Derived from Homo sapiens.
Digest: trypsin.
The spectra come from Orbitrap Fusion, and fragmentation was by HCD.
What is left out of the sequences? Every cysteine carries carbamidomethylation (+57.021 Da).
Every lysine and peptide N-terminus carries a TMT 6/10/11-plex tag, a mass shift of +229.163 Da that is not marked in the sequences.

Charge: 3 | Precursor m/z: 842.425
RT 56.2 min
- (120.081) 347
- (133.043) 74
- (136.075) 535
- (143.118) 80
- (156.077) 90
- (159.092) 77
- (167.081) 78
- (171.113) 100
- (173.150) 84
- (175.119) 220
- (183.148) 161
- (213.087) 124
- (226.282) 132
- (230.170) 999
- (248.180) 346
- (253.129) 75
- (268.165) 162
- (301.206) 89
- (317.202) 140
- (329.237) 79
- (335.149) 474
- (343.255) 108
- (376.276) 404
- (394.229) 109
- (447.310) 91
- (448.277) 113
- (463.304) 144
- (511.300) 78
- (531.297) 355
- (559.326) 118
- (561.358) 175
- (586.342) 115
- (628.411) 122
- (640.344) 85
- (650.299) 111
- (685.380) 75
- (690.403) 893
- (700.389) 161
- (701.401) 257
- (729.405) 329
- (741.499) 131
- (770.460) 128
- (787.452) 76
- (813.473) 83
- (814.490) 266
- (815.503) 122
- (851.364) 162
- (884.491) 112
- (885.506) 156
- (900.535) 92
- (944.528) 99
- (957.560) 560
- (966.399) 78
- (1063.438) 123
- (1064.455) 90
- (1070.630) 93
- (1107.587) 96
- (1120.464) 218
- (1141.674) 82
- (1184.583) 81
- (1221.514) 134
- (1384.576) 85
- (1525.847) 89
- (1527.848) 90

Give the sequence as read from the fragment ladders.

Precursor neutral mass is 2524.253 Da (m/z 842.425, charge state 3+).

y series, C-terminal end first, starting from the mass of water plus a proton (19.018):
y1 175.119: +156.101 = R
y2 335.149: +160.030 = C(+57.02)
y? 650.299: +315.150 = an unassigned stretch
y? 851.364: +201.065 = a gap that may be N + S (this step gives no order)
y? 966.399: +115.035 = D
y? 1063.438: +97.039 = P
y? 1120.464: +57.026 = G
y? 1221.514: +101.050 = T
y? 1384.576: +163.062 = Y
From the final y ion to the full peptide (MH+): 1140.68 = an unassigned stretch

b ions in order from the N-terminus, measured from a proton (1.007):
b1 301.206: +300.199 = A with the terminal +229.16
b2 448.277: +147.071 = F
b3 561.358: +113.081 = L/I
b4 690.403: +129.045 = E
b5 787.452: +97.049 = P
b6 900.535: +113.083 = L/I
b7 957.560: +57.025 = G
b8 1070.630: +113.070 = L/I
b9 1141.674: +71.044 = A

The steps fix AFLEPLGLAYTGPD[gap 201.065][gap 315.150]CR, where a mass stands for residues that they leave open. L is written for L/I.

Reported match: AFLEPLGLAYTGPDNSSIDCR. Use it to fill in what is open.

NS accounts for the 201.065 gap (calc. 201.075).
SID accounts for the 315.150 gap (calc. 315.143).
Whole peptide: calculated 2524.247 Da, measured 2524.253.

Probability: 0.99
Ions assigned:
- y1+, 175.119
- y2+, 335.149
- y5+, 650.299
- y7+, 851.364
- y8+, 966.399
- y9+, 1063.438
- y10+, 1120.464
- y11+, 1221.514
- y12+, 1384.576
- b1+, 301.206
- b2+, 448.277
- b3+, 561.358
- b4+, 690.403
- b5+, 787.452
- b6+, 900.535
- b7+, 957.560
- b8+, 1070.630
- b9+, 1141.674
- internal LG-CO, 143.118
- internal LG, 171.113
- internal PD, 213.087
- internal PLG, 268.165
- Imm-F, 120.081
- Imm-C(cam), 133.043
- Imm-Y, 136.075
- cleaved tag, 230.170